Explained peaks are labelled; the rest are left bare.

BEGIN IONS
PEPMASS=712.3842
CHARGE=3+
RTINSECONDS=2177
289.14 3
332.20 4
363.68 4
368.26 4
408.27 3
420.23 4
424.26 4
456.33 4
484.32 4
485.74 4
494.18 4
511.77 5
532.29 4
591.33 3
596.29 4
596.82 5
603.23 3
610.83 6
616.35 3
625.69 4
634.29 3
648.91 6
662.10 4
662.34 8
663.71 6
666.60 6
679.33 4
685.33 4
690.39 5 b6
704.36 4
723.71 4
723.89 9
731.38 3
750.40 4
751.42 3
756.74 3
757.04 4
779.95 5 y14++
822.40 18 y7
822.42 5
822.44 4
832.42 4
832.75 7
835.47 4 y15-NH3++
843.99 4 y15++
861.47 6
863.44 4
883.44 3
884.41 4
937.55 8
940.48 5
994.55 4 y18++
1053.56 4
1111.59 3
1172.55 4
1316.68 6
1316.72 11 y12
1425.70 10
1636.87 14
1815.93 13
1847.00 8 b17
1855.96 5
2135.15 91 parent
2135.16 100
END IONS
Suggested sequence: FDVSKLEPVVAKPHSPDNR (confidence 0.90)
Chemical formula: C95H151N27O29
Error: +6.4 ppm
Cleavages seen: 7 of 18
Measured neutral mass: 2134.131 Da
Stretches of unproven order: D2-S4, P8-K12, P13-D17, N18-R19

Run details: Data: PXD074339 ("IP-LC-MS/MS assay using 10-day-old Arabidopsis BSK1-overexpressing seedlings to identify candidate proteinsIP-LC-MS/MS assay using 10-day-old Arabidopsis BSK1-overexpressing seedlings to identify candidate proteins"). The material is from Arabidopsis thaliana. Experimental condition: material: seedlings; time: 10 days; extract: anti-GFP immunoprecipitation. Digestion of the proteins employed trypsin. The measurements used timsTOF Pro as the mass spectrometer and CID for fragmentation.